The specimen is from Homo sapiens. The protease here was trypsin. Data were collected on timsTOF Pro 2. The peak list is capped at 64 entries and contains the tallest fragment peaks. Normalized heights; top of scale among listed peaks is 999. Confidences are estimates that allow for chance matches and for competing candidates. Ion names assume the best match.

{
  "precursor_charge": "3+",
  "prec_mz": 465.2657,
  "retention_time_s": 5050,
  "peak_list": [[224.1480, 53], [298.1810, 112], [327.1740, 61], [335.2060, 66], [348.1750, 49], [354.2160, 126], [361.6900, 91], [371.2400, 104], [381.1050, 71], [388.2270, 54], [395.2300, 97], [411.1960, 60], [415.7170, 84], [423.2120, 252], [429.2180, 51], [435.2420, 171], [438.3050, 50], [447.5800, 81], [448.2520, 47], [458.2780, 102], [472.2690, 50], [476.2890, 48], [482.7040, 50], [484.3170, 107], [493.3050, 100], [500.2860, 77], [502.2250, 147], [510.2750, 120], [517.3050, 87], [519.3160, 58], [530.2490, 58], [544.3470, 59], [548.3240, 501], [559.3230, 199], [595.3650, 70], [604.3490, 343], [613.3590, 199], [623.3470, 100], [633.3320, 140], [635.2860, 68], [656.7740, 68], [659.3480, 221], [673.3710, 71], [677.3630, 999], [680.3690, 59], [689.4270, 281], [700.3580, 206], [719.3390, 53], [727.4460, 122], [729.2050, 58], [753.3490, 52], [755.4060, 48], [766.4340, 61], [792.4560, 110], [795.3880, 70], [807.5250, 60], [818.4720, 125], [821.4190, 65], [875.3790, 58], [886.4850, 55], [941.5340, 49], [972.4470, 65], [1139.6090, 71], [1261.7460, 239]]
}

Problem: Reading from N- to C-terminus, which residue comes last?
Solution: R = arginine.

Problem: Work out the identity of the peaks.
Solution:
435.2420  y3
548.3240  y4
677.3630  y5
476.2890  b4
604.3490  b5
371.2400  b3-H2O
458.2780  b4-H2O

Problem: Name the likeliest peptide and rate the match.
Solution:
1. LKFSQIELM[Oxidation]LR	0.99

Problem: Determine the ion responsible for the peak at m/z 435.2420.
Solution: That's y3 at m/z 435.2420, in other words the last 3 residues (MLR), charge 1+.

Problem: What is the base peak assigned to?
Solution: Ion: y5. m/z: 677.3630. Corresponds to the last 5 residues (ELMLR), charge 1+.